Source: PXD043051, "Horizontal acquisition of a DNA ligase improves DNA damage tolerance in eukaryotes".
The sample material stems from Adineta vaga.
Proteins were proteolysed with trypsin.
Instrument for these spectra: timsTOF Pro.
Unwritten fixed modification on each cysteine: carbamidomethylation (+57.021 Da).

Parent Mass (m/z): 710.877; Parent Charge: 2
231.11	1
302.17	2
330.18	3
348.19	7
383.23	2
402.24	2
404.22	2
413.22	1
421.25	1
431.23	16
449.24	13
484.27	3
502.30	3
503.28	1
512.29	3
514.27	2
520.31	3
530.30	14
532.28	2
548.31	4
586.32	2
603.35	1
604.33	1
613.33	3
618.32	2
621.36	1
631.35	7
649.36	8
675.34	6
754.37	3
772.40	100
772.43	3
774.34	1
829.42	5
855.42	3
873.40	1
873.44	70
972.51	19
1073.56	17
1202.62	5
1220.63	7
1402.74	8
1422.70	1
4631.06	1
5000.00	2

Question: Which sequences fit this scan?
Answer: SLFTVTPGSEQVR
P(correct): 99%

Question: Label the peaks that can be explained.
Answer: 302.17 int. TVT, 330.18 b3-H2O, 348.19 b3, 421.25 a4, 431.23 b4-H2O, 449.24 b4, 514.27 y4-NH3, 520.31 a5, 530.30 b5-H2O, 548.31 b5, 618.32 y5, 621.36 a6, 631.35 b6-H2O, 649.36 b6, 675.34 y6, 772.40 y7, 855.42 y8-H2O, 873.44 y8, 972.51 y9, 1073.56 y10, 1202.62 y11-H2O, 1220.63 y11

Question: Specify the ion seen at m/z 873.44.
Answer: At m/z 873.44: y8, corresponding to the last 8 residues (TPGSEQVR), charge 1+.

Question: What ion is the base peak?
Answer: It is y7 at m/z 772.40: the last 7 residues (PGSEQVR), charge 1+.

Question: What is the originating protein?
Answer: Aconitate hydratase, mitochondrial (JYZ213_LOCUS25950, A0A814V1W8, Adineta steineri), residues 425 to 437; it is shared, with other genes numbering 5.